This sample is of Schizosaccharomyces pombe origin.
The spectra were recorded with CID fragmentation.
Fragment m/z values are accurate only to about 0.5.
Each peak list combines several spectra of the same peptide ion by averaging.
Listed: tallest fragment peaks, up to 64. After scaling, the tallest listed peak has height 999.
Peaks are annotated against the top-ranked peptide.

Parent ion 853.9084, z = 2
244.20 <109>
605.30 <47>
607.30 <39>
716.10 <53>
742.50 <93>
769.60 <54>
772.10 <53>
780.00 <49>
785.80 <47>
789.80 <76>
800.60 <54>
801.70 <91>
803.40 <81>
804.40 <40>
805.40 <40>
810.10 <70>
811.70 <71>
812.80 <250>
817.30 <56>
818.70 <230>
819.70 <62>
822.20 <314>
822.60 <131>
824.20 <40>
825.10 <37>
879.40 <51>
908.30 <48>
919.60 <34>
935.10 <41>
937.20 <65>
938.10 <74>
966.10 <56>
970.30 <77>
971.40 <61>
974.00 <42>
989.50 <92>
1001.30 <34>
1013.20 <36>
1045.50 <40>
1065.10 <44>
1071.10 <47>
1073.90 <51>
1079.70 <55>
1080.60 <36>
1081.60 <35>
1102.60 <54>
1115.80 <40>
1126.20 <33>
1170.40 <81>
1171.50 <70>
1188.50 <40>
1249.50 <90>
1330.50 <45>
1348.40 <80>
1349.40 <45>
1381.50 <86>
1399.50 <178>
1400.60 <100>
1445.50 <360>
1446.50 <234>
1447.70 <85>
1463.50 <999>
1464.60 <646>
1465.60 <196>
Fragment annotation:
244.20 y2
605.30 y5
742.50 y6
970.30 y8
971.40 y8 M+1
1170.40 y10
1171.50 y10 M+1
1249.50 b10
1330.50 b11-H2O
1348.40 b11
1349.40 b11 M+1
1445.50 b12-H2O
1446.50 b12-H2O M+1
1463.50 b12
1464.60 b12 M+1
Likeliest peptide: EFLM[Oxidation]AEVEHFVDPK
How sure: confident, 99%
Formula: C78H115N17O24S
From protein: Putative glycine--tRNA ligase (grs1, Q10179)
Location: 267-280
Order not shown by the fragments: E1-M4, A5-E6, V7-E8, P13-K14